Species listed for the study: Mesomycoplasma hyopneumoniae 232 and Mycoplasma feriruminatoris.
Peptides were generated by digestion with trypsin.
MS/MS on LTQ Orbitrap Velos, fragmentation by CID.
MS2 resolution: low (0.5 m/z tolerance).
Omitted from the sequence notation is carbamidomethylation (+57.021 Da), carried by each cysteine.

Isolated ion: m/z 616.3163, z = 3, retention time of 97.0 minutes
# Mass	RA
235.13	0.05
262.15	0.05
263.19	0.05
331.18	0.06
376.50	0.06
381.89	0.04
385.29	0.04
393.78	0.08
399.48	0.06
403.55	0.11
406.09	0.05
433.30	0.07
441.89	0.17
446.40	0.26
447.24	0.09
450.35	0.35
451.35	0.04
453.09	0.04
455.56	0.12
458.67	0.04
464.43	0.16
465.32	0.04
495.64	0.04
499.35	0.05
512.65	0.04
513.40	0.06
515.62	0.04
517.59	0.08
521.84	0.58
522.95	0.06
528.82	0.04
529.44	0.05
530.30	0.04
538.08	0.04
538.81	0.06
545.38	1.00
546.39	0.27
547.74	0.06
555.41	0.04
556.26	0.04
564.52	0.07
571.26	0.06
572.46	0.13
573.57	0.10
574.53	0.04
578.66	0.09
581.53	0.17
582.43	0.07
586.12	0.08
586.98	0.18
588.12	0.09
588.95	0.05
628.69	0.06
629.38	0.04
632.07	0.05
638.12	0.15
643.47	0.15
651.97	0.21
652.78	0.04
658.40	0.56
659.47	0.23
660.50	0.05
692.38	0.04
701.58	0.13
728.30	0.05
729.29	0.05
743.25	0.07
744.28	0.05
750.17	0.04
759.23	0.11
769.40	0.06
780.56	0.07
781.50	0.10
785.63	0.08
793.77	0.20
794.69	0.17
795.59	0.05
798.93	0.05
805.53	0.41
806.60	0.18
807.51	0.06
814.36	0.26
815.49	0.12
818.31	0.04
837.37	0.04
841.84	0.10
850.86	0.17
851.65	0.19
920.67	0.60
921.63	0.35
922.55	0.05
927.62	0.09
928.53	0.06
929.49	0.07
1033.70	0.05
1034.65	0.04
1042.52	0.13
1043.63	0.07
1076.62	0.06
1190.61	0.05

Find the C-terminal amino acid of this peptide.
Lysine, written K.

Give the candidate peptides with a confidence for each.
FNSHEQALDFLVDAIK
Probability correct: 99%

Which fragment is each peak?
{"262.15": "b2", "403.55": "y7(2+)", "446.40": "y4", "447.24": "y4 isotope", "464.43": "b8(2+)", "517.59": "y9(2+)", "521.84": "b9(2+)", "545.38": "y5", "546.39": "y5 isotope", "651.97": "b11(2+)", "658.40": "y6", "659.47": "y6 isotope", "701.58": "b12(2+)", "759.23": "b13(2+)", "785.63": "b14-H2O(2+)", "793.77": "y14(2+)", "805.53": "y7", "806.60": "y7 isotope", "814.36": "b7", "815.49": "b7 isotope", "850.86": "b15(2+) or y15(2+)", "920.67": "y8", "921.63": "y8 isotope", "927.62": "b8", "928.53": "b8 isotope", "1033.70": "y9", "1034.65": "y9 isotope", "1042.52": "b9", "1043.63": "b9 isotope"}